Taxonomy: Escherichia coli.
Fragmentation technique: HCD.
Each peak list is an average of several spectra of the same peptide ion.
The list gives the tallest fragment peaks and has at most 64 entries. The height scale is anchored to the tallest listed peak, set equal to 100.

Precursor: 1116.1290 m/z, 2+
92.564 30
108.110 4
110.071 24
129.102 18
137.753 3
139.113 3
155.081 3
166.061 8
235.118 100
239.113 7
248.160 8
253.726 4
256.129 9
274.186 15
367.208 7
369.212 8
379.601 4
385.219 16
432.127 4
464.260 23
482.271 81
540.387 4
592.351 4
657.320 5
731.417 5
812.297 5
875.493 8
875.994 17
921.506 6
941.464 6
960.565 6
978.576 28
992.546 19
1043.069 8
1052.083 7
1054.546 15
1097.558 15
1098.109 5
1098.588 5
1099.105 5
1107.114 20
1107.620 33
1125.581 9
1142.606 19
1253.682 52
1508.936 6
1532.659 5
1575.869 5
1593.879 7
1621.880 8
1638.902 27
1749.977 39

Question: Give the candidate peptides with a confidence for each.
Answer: EEIERGQVLAKPGTIKPHTK, 99%

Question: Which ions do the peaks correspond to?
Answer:
110.071 imm H
129.102 y1-H2O
155.081 int PG
235.118 int PH
239.113 int HT
248.160 y2
256.129 int PGT
367.208 y3-H2O
369.212 int PGTI
385.219 y3
464.260 y4-H2O
482.271 y4
592.351 y5-H2O
657.320 b5
875.493 b16 2+
875.994 b16 2+ isotope
941.464 b8
960.565 y9-H2O
978.576 y9
992.546 b18 2+
1043.069 b19 2+
1054.546 b9
1107.114 precursor-H2O 2+
1107.620 precursor-NH3 2+
1125.581 b10
1253.682 b11
1593.879 a15
1621.880 b15
1749.977 b16

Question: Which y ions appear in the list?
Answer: y2, y3, y4 and y9.

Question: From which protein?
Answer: Elongation factor Tu 2 (tufB, P0CE48), residues 285 to 304 (other genes whose proteins hold it: 1).

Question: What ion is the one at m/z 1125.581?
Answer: m/z 1125.581: b10, the first 10 residues (EEIERGQVLA), charge 1+.